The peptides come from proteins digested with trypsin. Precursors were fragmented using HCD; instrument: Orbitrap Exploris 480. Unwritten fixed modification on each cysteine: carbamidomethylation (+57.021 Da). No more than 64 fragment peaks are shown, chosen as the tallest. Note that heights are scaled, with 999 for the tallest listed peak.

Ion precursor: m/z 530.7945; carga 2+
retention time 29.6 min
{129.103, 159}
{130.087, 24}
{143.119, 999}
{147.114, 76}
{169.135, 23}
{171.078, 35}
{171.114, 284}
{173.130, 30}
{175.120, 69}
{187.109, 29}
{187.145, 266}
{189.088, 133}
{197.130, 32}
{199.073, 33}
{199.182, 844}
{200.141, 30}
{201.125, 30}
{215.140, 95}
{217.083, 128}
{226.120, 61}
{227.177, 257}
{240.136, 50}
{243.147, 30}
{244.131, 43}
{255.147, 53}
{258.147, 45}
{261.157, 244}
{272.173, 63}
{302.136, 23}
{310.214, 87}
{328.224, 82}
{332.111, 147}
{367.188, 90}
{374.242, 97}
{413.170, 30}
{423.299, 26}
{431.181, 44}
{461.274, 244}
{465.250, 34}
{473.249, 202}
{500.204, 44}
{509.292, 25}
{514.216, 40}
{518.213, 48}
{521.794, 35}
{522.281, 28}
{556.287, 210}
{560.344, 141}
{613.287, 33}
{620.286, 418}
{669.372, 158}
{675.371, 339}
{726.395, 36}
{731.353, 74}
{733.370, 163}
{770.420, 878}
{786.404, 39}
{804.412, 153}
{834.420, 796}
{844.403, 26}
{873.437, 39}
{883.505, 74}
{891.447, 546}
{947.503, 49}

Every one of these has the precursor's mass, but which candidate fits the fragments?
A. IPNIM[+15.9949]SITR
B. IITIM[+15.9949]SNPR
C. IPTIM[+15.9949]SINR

B - IITIM[+15.9949]SNPR. Matches (b and y ions) = 2 for A, 10 for B and 2 for C.

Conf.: secure, 99%
Peak annotations:
y1	175.120
y2	272.173
y4	473.249
y5	620.286
y6	733.370
y6++	367.188
y7	834.420
y8	947.503
b2	227.177
b3	328.224
y2-NH3	255.147
y5-CH4SO	556.287
y5-NH3++	302.136
y6-CH4SO	669.372
y7-CH4SO	770.420
y8-CH4SO	883.505
y8-H2O++	465.250
b3-H2O	310.214
b4-H2O	423.299
a2	199.182
parent-H2O++	521.794
parent-NH3++	522.281